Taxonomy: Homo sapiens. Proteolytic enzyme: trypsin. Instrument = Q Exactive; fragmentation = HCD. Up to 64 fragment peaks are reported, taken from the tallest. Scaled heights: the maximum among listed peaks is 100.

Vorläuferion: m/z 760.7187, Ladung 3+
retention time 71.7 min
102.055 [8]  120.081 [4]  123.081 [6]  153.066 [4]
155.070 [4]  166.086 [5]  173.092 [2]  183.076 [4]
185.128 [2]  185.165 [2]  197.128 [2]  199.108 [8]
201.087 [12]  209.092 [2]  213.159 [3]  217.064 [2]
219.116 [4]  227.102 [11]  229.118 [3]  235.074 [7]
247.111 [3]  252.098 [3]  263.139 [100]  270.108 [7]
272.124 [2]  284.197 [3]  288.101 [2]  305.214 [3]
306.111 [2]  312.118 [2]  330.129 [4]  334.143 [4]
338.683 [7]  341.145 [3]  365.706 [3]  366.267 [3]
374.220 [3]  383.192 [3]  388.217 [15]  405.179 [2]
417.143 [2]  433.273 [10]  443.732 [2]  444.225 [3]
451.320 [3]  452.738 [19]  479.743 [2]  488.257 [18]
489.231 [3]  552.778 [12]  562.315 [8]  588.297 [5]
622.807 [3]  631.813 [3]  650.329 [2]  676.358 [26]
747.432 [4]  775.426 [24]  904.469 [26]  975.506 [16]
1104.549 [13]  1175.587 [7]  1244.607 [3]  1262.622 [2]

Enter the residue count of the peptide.
18 amino acid residues.

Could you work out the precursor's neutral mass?
2279.134 Da, which is the difference m/z − 1.00728 multiplied by 3.

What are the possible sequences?
(+304.21)-QENVEAEASM(+15.99)VIAVPEPF
Chance of being right: 99%
Could also be: -

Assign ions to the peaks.
263.139 y2, 904.469 b5, 676.358 b3, 775.426 b4, 975.506 b6, 1104.549 b7, 201.087 internal EA, 227.102 internal PE, 433.273 b1, 199.108 internal PE-CO, 102.055 Imm-E, 562.315 b2, 1175.587 b8, 235.074 internal SM(+15.99), 166.086 y1, 588.297 y5, 334.143 internal SM(+15.99)V, 120.081 Imm-F, 183.076 internal EA-H2O, 330.129 internal EAE, 747.432 a4, 219.116 internal M(+15.99)V-CO, 489.231 y4, 1244.607 b9-H2O, 305.214 cleaved tag, 284.197 internal VIA, 229.118 internal VE, 213.159 internal VI, 247.111 internal M(+15.99)V, 306.111 internal ASM(+15.99), 1262.622 b9, 173.092 internal EA-CO, 288.101 internal ASM(+15.99)-H2O, 217.064 internal SM(+15.99)-H2O, 312.118 internal EAE-H2O, 185.165 internal VI-CO, 272.124 internal AEA, 185.128 internal IA, 197.128 internal VP, 209.092 internal PE-H2O, 405.179 internal ASM(+15.99)V

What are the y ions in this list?
y1, y2, y4 and y5.

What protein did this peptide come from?
DNA damage-binding protein 1 (DDB1, Q16531), residues 209 to 226.

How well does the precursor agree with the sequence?
Referenced to the computed m/z of 760.7178, the error is +1.2 ppm.